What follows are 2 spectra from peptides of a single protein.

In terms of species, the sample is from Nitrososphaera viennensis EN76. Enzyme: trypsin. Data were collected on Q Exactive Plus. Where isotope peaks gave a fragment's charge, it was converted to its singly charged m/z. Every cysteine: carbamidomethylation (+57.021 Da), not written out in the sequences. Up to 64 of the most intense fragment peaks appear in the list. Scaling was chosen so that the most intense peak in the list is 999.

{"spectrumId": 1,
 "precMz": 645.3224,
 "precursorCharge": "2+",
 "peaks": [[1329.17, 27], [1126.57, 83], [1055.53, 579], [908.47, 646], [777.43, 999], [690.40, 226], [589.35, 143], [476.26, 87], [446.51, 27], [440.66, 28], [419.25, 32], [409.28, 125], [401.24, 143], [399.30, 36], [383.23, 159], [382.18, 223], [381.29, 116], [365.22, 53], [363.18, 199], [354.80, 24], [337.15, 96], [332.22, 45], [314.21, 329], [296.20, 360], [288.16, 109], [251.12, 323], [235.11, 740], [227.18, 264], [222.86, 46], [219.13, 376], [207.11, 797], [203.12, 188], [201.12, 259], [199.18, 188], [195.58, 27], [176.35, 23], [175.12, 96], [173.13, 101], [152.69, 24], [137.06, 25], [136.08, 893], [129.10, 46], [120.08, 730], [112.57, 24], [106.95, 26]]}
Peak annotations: 175.12 is y1, 363.18 is y3, 476.26 is y4, 589.35 is y5, 690.40 is y6, 777.43 is y7, 908.47 is y8, 1055.53 is y9, 1126.57 is y10, 235.11 is b2, 382.18 is b3, 207.11 is a2, 199.18 is internal LL-CO, 227.18 is internal LL, 120.08 is imm(F), 136.08 is imm(Y)
Candidate: YAFMSTLLGMR (confident)

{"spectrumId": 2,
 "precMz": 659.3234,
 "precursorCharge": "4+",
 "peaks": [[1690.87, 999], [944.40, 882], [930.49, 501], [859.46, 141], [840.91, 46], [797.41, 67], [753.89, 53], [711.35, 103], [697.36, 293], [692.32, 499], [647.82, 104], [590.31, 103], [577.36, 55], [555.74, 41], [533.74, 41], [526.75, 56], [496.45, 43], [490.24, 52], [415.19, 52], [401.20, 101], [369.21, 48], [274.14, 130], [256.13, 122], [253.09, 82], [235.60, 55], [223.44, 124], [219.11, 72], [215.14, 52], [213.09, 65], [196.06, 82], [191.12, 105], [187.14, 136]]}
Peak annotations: 577.36 is y4, 590.31 is y10^2+, 647.82 is y11^2+, 697.36 is y12^2+, 753.89 is y13^2+, 797.41 is y14^2+, 1690.87 is y15, 219.11 is b2, 490.24 is b4, 692.32 is b6, 415.19 is b7^2+, 944.40 is b8, 555.74 is b10-H2O^2+, 191.12 is a2, 213.09 is internal DP, 253.09 is internal HD
Candidate: AFRDMAHDPSIVDEGTVTDFVRR (confident)

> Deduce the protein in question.
Putative alpha/beta hydrolase fold protein (NVIE_002500, A0A060HLJ6).

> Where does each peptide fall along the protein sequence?
AFRDMAHDPSIVDEGTVTDFVRR (159-181), YAFMSTLLGMR (189-199).

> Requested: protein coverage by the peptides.
Coverage by residue: 34 of 276 (12%).